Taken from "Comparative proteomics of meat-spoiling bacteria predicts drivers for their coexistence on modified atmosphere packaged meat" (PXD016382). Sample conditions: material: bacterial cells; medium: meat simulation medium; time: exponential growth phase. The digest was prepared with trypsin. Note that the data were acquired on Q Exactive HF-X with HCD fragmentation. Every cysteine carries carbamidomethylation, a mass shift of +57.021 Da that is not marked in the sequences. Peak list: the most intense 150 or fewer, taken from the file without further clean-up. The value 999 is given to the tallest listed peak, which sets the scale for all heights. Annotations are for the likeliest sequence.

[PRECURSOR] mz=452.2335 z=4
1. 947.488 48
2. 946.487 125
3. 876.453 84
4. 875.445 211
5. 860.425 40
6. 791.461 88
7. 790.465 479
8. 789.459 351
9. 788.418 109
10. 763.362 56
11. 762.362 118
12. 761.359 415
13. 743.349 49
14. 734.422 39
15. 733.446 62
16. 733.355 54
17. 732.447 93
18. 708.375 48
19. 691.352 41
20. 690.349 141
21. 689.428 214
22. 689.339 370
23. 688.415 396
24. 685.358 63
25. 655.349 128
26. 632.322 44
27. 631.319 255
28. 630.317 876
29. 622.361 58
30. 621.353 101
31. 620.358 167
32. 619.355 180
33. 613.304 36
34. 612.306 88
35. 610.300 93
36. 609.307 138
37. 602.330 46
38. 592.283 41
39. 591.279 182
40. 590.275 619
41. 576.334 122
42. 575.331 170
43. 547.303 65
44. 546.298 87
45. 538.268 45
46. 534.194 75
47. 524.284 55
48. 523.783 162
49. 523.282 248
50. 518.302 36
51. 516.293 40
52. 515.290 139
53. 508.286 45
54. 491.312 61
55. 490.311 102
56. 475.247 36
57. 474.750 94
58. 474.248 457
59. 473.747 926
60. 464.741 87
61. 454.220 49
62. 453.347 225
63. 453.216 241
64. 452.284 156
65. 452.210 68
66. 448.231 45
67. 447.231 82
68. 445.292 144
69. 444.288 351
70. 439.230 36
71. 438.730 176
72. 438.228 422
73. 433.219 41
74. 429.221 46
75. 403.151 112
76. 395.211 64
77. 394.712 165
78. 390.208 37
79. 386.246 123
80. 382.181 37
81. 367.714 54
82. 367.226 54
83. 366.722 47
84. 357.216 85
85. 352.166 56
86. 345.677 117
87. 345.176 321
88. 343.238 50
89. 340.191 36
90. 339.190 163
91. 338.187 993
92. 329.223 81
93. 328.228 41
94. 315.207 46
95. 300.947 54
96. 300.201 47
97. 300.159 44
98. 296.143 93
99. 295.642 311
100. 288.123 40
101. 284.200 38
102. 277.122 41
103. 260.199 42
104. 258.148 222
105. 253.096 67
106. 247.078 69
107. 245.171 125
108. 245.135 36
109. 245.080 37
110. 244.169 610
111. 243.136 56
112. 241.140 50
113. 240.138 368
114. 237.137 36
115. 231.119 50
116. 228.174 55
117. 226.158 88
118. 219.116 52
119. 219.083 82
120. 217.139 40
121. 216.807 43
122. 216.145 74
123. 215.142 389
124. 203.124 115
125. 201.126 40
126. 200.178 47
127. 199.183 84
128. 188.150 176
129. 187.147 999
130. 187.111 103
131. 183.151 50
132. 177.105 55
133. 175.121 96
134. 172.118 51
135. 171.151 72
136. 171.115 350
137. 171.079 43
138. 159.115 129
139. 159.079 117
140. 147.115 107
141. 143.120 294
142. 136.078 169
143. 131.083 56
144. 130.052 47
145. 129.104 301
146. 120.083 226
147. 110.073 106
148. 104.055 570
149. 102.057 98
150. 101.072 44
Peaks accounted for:
175.121	y1+
338.187	y2+
590.275	y4+
295.642	y4++
689.339	y5+
345.176	y5++
788.418	y6+
394.712	y6++
875.445	y7+
438.228	y7++
946.487	y8+
473.747	y8++
523.282	y9++
228.174	b2+
315.207	b3+
386.246	b4+
515.290	b5+
258.148	b5++
630.317	b6+
761.359	b7+
860.425	b8+
429.221	y7-H2O++
464.741	y8-H2O++
612.306	b6-H2O+
743.349	b7-H2O+
200.178	a2+
131.083	int(SA-CO)
143.120	int(VA-CO)
159.079	int(SA)
159.115	int(VS-CO)
171.115	int(VA)
187.111	int(VS)
203.124	int(MV-CO)
219.083	int(DM-CO)
231.119	int(MV)
237.137	int(VH)
245.080	int(ED)
247.078	int(DM)
253.096	int(HD)
288.123	int(SAE)
352.166	int(VHD)
357.216	int(VASV)
403.151	int(SAED)
102.057	imm. E
104.055	imm. M
110.073	imm. H
136.078	imm. Y
172.118	int(VA) isotope
296.143	y4++ isotope
339.190	y2+ isotope
340.191	y2+ 2nd isotope
345.677	y5++ isotope
395.211	y6++ isotope
438.730	y7++ isotope
439.230	y7++ 2nd isotope
474.248	y8++ isotope
474.750	y8++ 2nd isotope
475.247	y8++ 3rd isotope
516.293	b5+ isotope
523.783	y9++ isotope
524.284	y9++ 2nd isotope
591.279	y4+ isotope
592.283	y4+ 2nd isotope
613.304	b6-H2O+ isotope
631.319	b6+ isotope
632.322	b6+ 2nd isotope
762.362	b7+ isotope
763.362	b7+ 2nd isotope
876.453	y7+ isotope
947.488	y8+ isotope
Best hit: KVSAEDMVASVVHDYR [0.99]
Modified residues: none; Monoisotopic mass: 1804.8778 Da; Backbone bonds with an ion: 13 of 15; From protein: Dps family protein (RAK27_03000, A0AAW9K5L5); Protein positions: 91-106; Species: Carnobacterium maltaromaticum; Residues whose order the peaks leave open: K1-V2, H13-D14